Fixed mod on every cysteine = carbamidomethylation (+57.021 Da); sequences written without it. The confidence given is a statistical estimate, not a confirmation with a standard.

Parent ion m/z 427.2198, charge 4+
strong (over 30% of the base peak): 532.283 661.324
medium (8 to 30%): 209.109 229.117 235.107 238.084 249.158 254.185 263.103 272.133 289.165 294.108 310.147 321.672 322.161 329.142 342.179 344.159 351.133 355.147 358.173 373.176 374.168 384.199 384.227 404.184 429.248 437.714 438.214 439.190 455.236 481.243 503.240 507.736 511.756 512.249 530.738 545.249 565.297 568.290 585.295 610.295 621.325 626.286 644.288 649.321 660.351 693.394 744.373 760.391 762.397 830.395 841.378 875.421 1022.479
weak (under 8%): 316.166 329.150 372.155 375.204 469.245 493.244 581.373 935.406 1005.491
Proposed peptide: GKDGINVFDVQ(deam)KDNR
Match confidence: firm
Mods: deamidation on Q11; Molecular formula: C72H116N22O26; Error: +4.1 ppm; Share of listed intensity explained: 47%; Bonds covered: 10 of 14; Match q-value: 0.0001; Neutral mass: 1704.850 Da; Order not shown by the fragments: G1-D3, I5-N6, N14-R15
Peak annotations: 661.324 = y5, 532.283 = y4, 585.295 = b6, 875.421 = y7, 438.214 = y7++, 1022.479 = y8, 289.165 = y2, 358.173 = b4, 511.756 = y8++, 404.184 = y3, 235.107 = int(FD-CO), 760.391 = y6, 322.161 = y5-H2O++, 229.117 = int(VQ(deam)), 272.133 = y2-NH3, 644.288 = y5-NH3, 263.103 = int(FD), 384.227 = int(GINV), 503.240 = y8-NH3++, 469.245 = y12+++

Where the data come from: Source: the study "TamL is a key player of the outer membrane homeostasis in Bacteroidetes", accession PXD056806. organism=Flavobacterium johnsoniae. Experimental condition: medium: CYE medium. Digestion of the proteins employed trypsin. Data acquired on timsTOF Pro.